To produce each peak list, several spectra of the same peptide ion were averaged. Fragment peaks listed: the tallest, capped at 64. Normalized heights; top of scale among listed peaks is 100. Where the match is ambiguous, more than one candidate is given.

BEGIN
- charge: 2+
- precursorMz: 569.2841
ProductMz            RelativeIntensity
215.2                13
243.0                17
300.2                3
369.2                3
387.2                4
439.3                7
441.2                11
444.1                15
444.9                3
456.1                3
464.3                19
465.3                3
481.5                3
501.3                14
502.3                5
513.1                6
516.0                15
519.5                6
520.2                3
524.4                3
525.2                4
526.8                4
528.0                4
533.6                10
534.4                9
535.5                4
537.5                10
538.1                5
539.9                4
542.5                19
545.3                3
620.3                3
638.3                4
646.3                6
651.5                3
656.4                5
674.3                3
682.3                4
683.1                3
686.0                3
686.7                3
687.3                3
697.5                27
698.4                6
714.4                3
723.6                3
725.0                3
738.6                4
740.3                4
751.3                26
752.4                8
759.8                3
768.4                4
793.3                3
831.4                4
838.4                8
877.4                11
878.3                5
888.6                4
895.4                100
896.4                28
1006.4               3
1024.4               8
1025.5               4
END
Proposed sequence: IEGSWTGM[+15.9949]LK
Chance of being right: 99%
Competing matches: none
Elemental formula: C50H80N12O16S
Matched intensity: 49%
Taxon: Schizosaccharomyces pombe
Residues whose order the peaks leave open: W5-T6, G7-K10
Identified fragments:
m/z 895.4: y8
m/z 896.4: y8 isotope
m/z 751.3: y6
m/z 464.3: y4
m/z 243.0: b2
m/z 215.2: a2
m/z 877.4: y8-H2O
m/z 752.4: y6 isotope
m/z 1024.4: y9
m/z 838.4: y7
m/z 646.3: a6
m/z 1025.5: y9 isotope
m/z 387.2: b4
m/z 300.2: b3
m/z 369.2: b4-H2O
m/z 465.3: y4 isotope
m/z 1006.4: y9-H2O
m/z 674.3: b6

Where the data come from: Material from Schizosaccharomyces pombe was analysed. Fragmentation method: CID. The fragment scans are low resolution (about ±0.5 m/z).